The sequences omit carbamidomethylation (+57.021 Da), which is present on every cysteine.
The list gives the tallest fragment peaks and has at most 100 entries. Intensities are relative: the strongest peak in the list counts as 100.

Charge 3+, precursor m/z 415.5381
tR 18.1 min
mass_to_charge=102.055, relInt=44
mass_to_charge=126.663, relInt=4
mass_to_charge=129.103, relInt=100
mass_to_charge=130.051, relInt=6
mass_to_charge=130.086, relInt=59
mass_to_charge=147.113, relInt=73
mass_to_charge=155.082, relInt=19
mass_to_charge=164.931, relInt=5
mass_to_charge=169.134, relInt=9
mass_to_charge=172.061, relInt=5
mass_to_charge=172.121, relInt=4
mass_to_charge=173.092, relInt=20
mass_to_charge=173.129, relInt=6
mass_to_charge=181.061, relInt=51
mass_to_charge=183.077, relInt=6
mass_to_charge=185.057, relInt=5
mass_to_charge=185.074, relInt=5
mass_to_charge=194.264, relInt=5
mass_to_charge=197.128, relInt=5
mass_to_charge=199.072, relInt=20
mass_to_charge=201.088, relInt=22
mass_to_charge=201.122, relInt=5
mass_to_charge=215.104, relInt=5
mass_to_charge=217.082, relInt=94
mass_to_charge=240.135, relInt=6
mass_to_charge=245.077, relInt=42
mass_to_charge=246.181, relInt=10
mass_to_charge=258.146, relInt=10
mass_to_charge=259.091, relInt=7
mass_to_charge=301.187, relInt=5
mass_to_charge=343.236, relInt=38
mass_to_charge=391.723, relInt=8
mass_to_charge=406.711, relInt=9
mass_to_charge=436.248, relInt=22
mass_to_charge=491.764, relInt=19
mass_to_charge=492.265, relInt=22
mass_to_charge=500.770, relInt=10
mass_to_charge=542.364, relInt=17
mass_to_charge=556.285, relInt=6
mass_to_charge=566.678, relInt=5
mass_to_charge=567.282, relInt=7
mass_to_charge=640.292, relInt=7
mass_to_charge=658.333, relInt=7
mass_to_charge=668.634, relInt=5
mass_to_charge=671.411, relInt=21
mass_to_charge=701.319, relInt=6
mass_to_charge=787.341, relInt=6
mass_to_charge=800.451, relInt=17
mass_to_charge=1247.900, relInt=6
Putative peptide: DEEAEEKAPVK (99%)
PTMs: none
Monoisotopic mass: 1243.5932 Da
Precursor error: -0.6 ppm
Matched intensity: 77%
Cleavages seen: 8 of 10
Source protein: Nucleophosmin (NPM1, P06748)
Observed mass: 1243.592 Da
Annotated peaks: 102.055 (imm(E)); 129.103 (y(1)-H2O); 130.086 (y(1)-NH3); 147.113 (y(1)); 169.134 (internal PV-CO); 172.121 (y(3)++); 173.092 (internal EA-CO); 183.077 (internal EA-H2O); 197.128 (internal PV); 201.088 (internal EA); 217.082 (a(2)); 240.135 (internal EK-H2O); 245.077 (b(2)); 246.181 (y(2)); 258.146 (internal EK); 259.091 (internal EE); 343.236 (y(3)); 391.723 (y(7)-H2O++); 436.248 (y(8)++); 491.764 (y(9)-H2O++); 492.265 (y(9)-H2O++ iso1); 500.770 (y(9)++); 542.364 (y(5)); 556.285 (y(10)-H2O++); 671.411 (y(6)); 800.451 (y(7))

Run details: Organism: Homo sapiens. Conditions of this sample: strain: MCF7; material: cell line. The spectra were recorded with HCD fragmentation.